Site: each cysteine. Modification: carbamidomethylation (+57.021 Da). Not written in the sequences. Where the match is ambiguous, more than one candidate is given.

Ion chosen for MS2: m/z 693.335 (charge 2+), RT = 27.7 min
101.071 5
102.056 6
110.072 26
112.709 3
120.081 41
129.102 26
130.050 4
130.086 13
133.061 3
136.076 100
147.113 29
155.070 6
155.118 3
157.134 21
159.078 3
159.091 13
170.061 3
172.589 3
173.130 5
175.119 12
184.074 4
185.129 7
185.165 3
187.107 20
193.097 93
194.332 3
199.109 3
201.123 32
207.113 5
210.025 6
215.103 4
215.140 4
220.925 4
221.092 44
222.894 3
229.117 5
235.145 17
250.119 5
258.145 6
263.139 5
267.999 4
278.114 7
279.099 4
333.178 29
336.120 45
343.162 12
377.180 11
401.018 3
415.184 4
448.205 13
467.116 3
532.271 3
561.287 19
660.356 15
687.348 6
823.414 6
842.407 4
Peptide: GYDINYVLDGEK - medium; or GYDINYVIDGEK - very low
The sequence fits with Ile and with Leu.
Observed mass: 1384.655 Da
Peak annotations, taking the likeliest candidate:
imm(E)	102.056
y1-H2O	129.102
y1-NH3	130.086
imm(Y)	136.076
y1	147.113
a2	193.097
int(DI-CO)	201.123
b2	221.092
int(DI)	229.117
int(YV-CO)	235.145
int(NY-CO)	250.119
y2-H2O	258.145
int(YV)	263.139
int(NY)	278.114
int(YD)	279.099
y3	333.178
b3	336.120
int(DIN)	343.162
int(NYV)	377.180
int(LDGE)	415.184
y4	448.205
y5	561.287
y6	660.356
y7	823.414

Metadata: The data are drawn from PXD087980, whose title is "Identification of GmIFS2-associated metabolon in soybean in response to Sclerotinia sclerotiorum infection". The sample was sourced from Glycine max. Experimental condition: strain: Williams 82; material: stem; genotype: GmIFS2-YFP transgenic; treatment: Sclerotinia sclerotiorum infection; extract: anti-GFP co-immunoprecipitation. Protein cleavage by trypsin. Mass spectrometer: Q Exactive.